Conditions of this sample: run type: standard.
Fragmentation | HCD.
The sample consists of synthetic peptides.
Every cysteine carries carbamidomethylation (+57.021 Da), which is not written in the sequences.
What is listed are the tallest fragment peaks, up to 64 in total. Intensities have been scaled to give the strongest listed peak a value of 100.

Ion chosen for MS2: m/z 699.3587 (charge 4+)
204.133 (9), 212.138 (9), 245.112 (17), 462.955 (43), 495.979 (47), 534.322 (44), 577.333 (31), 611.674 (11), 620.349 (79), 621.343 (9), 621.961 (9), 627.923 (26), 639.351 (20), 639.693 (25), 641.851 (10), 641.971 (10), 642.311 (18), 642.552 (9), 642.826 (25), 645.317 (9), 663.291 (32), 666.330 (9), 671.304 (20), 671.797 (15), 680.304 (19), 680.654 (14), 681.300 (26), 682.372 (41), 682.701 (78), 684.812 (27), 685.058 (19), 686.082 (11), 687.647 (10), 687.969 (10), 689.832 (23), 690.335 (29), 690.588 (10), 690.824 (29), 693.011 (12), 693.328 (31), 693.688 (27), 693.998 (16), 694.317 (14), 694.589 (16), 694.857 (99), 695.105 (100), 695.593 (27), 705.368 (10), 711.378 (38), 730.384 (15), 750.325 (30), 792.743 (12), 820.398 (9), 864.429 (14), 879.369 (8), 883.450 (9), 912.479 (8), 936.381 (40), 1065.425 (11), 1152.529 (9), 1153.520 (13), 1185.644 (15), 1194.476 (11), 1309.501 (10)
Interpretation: RVALRPKPLFHAVDEEGESGGESEGK
Probability: 90%
PTMs: none
Formula: C120H192N36O41
Precursor mass error: +0.4 ppm
Fragment assignments:
ion	m/z
y2	204.133
b4-NH3^2	212.138
b12^3	462.955
b13^3	495.979
b14^3	534.322
b15^3	577.333
b16^3	620.349
b17^3	639.351
y7	663.291
b18^3	682.372
b18^3 M+1	682.701
precursor-H2O^4	694.857
precursor-NH3^4	695.105
b19^3	711.378
b20^3	730.384
y8	750.325
b24^3	864.429
y9	879.369
b25^3	883.450
y10	936.381
y11	1065.425
y12	1194.476
y13	1309.501